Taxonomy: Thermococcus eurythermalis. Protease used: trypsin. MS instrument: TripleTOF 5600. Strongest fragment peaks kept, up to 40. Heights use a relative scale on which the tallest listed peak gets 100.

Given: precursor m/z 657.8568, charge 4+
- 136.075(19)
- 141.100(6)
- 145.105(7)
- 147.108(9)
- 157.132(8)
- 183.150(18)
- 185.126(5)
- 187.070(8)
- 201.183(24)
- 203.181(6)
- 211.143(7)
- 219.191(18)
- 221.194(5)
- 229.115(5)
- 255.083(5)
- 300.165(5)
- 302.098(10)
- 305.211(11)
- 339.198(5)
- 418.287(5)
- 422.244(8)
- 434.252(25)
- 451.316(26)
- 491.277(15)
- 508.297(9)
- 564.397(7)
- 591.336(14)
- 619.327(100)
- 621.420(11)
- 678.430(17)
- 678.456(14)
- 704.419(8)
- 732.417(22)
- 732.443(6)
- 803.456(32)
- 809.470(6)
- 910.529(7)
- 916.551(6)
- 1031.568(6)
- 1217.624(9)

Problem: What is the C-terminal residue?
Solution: The residue is lysine (K).

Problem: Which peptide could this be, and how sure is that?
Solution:
1) [+304.2054]-EGQIAIDADYPIQTMGGLK[+304.2054] 99%

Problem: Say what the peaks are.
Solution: immonium Y (136.075), internal-IA-CO (157.132), internal-PI-CO (183.150), internal-IA (185.126), internal-DA (187.070), internal-PI (211.143), internal-DAD (302.098), cleaved tag (305.211), internal-PIQ (339.198), b1 (434.252), y1 (451.316), b2 (491.277), y2 (564.397), a3 (591.336), b3 (619.327), y3 (621.420), y4 (678.456), a4 (704.419), b4 (732.417), b5 (803.456), y5 (809.470), y6 (910.529), b6 (916.551), b7 (1031.568), b9 (1217.624)

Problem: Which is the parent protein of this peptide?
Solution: Acetyl-CoA acetyltransferase (TEU_00575, A0A097QR40), residues 313 to 331.

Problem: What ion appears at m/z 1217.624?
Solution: The signal at m/z 1217.624 corresponds to b9, namely the first 9 residues (EGQIAIDAD), charge 1+.

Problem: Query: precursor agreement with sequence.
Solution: -4.1 ppm, based on a calculated m/z of 657.8595.

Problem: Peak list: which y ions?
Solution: y1, y2, y3, y4, y5 and y6.